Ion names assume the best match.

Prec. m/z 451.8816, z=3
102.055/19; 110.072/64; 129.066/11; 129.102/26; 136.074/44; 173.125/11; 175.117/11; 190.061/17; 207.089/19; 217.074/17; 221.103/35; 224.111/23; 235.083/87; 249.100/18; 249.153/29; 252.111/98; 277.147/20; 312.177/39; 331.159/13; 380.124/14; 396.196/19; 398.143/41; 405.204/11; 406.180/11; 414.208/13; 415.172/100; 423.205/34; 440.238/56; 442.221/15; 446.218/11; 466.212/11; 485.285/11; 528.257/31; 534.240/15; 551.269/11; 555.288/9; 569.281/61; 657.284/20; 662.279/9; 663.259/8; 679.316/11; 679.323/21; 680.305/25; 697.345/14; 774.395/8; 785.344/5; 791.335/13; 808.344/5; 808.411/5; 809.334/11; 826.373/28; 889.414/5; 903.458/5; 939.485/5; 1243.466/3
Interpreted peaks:
* 175.12 = y1
* 312.18 = y2
* 440.24 = y3
* 569.28 = y4
* 697.35 = y5
* 826.37 = y6
* 252.11 = b2
* 415.17 = b3
* 528.26 = b4
* 785.34 = b6
* 423.21 = y3-NH3
* 551.27 = y4-H2O
* 679.32 = y5-H2O
* 680.31 = y5-NH3
* 235.08 = b2-NH3
* 398.14 = b3-NH3
* 224.11 = a2
* 102.06 = immonium E
* 110.07 = immonium H
* 136.07 = immonium Y
Candidates, best first: {"NHYLEQEQHR": "99%"}
Calculated mass: 1352.6222 Da
Matched intensity: 64%
Precursor neutral mass: 1352.623 Da
Stretches of unproven order: N1-H2

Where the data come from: Source organism: Oryctolagus cuniculus. Recorded for this sample: strain: paternal line R; material: seminal plasma; extract: 1D SDS-PAGE gel slices, in-gel trypsin digest. The digestion used trypsin. Instrument = TripleTOF 5600.